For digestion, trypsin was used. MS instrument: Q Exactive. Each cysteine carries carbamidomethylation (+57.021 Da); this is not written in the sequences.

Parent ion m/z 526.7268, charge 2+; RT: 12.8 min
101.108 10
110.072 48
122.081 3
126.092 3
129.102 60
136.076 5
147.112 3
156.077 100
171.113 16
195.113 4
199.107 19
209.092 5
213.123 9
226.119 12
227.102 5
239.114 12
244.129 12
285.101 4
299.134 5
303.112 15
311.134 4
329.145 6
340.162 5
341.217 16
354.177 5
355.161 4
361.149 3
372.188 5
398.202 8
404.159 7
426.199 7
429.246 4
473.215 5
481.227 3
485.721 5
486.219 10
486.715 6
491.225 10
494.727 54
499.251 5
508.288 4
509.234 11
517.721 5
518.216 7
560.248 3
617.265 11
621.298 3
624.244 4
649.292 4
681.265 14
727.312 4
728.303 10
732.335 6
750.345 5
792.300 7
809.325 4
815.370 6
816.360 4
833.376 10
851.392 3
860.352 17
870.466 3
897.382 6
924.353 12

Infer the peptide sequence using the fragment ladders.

Charge 2+ and m/z 526.7268 put the neutral mass of the precursor at 1051.439 Da.

The y ladder begins at 19.018 (water plus a proton) and is read from the C-terminus:
y1 156.077: +137.059 = H
y2 303.112: +147.035 = M(+15.99)
y3 404.159: +101.047 = T
y5 624.244: +220.085 = a mass that would fit G + Y
y6 681.265: +57.021 = G
y7 809.325: +128.060 = Q
y8 924.353: +115.028 = D
Difference between MH+ and the last y ion: 128.09 = K

b-ion series, N-terminus onward, starting at 1.007 (a proton):
b2 244.129: +243.122 = a mass that would fit D + K, or R + S
b3 372.188: +128.059 = Q
b ion 649.292: +277.104 = a mass that would fit N + Y
b ion 750.345: +101.053 = T
b ion 897.382: +147.037 = M(+15.99)
Subtracting water and the last b ion from MH+: 137.05 = H

Partial sequence: KDQG[220.085]TM[Oxidation]H.

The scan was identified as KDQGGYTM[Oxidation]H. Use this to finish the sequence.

- GY: calculated 220.085, observed 220.085
Whole peptide: calculated 1051.439 Da, measured 1051.439.

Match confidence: very high
Peaks accounted for:
- y1, 156.077
- precursor-CH4SO²⁺, 494.727
- Imm-H, 110.072
- y8-CH4SO, 860.352
- y2, 303.112
- y6, 681.265
- b2-H2O, 226.119
- y2-CH4SO, 239.114
- y8, 924.353
- b2, 244.129
- y6-CH4SO, 617.265
- b8-CH4SO, 833.376
- a1, 101.108
- y7-NH3, 792.300
- y3, 404.159
- precursor-NH3²⁺, 518.216
- b7-H2O, 732.335
- b8, 897.382
- b7, 750.345
- Imm-Y, 136.076
- b3, 372.188
- b3-H2O, 354.177
- b2-NH3, 227.102
- precursor-H2O²⁺, 517.721
- y3-CH4SO, 340.162
- b6, 649.292
- y2-H2O, 285.101
- y5, 624.244
- b3-NH3, 355.161
- y7, 809.325
- a6, 621.298
- y5-CH4SO, 560.248